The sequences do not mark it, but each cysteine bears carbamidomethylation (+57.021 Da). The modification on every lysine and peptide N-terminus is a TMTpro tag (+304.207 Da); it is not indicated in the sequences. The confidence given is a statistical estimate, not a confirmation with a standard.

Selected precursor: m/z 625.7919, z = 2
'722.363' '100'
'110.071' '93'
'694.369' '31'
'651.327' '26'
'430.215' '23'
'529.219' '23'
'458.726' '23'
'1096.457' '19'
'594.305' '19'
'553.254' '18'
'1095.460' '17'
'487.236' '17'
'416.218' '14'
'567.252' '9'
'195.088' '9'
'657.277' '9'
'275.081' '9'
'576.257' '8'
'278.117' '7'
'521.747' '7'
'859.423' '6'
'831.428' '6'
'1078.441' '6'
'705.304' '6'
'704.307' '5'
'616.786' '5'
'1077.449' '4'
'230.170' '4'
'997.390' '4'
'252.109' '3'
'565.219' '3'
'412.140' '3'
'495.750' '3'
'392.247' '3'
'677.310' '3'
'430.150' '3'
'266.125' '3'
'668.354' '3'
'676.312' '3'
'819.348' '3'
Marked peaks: y2 = 278.117 | y5 = 529.219 | y7 = 657.277 | b1 = 392.247 | b3 = 594.305 | b4 = 651.327 | b5 = 722.363 | b6 = 859.423 | b6^2 = 430.215 | b7^2 = 458.726 | b8^2 = 487.236 | b9^2 = 567.252 | a5 = 694.369 | a6 = 831.428 | prec-H2O^2 = 616.786 | HG internal = 195.088 | HGG internal = 252.109 | GAH internal = 266.125 | GGC internal = 275.081 | HGGC internal = 412.140 | H immonium = 110.071
Likeliest peptide: SSDGAHGGCV, probability 0.99
Mods: only the fixed ones
Calculated monoisotopic mass: 1249.5682 Da
Error: +0.8 ppm
Bonds covered: 8 of 9
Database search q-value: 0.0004
Species: Mus musculus
Order taken from the database: S2-D3

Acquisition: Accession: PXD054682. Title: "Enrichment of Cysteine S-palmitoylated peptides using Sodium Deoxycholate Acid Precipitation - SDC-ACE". Species in the dataset: Acyrthosiphon pisum and Mus musculus. Recorded for this sample: material: tissue membrane protein fraction (pooled TMT mix of six tissues); tmt channels: kidney, heart, brain, liver, brown adipose tissue, white adipose tissue (2 replicates each), tissue mixture; extract: SDC-ACE enriched de-palmitoylated peptides; method: TMTpro labelling, high pH RP fractionation, Orbitrap Exploris 480, HCD; fraction: high pH fraction 04. Peptides were produced with trypsin as the protease. Precursor fragmentation: HCD.